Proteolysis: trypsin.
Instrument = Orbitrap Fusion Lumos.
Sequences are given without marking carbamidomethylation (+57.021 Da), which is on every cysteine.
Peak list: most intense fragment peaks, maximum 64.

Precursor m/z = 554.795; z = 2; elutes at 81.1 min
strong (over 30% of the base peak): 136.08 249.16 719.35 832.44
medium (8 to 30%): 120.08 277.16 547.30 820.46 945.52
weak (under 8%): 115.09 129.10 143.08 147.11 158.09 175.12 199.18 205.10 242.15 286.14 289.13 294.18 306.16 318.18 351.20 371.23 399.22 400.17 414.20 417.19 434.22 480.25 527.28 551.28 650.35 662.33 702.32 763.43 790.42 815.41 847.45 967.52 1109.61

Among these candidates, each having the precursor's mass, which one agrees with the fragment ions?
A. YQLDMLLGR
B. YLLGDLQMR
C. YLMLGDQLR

Answer: B
b and y ions matched to peaks: 2 for A, 9 for B and 5 for C.

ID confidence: 99%
Explained peaks:
136.08 → imm(Y)
158.09 → y1-NH3
175.12 → y1
242.15 → int(LQ)
249.16 → a2
277.16 → b2
286.14 → int(LGD)
289.13 → y2-NH3
306.16 → y2
399.22 → int(LLGD)
414.20 → int(GDLQ)
417.19 → y3-NH3
434.22 → y3
547.30 → y4
662.33 → y5
702.32 → y6-NH3
719.35 → y6
815.41 → y7-NH3
832.44 → y7
945.52 → y8
Another precursor seems to contribute: AAFGLVAEGFK (2+), giving b2 143.08, y1 147.11, y2 294.18, y3 351.20, y4 480.25, y5 551.28, y6 650.35, y7 763.43, y8 820.46, y9 967.52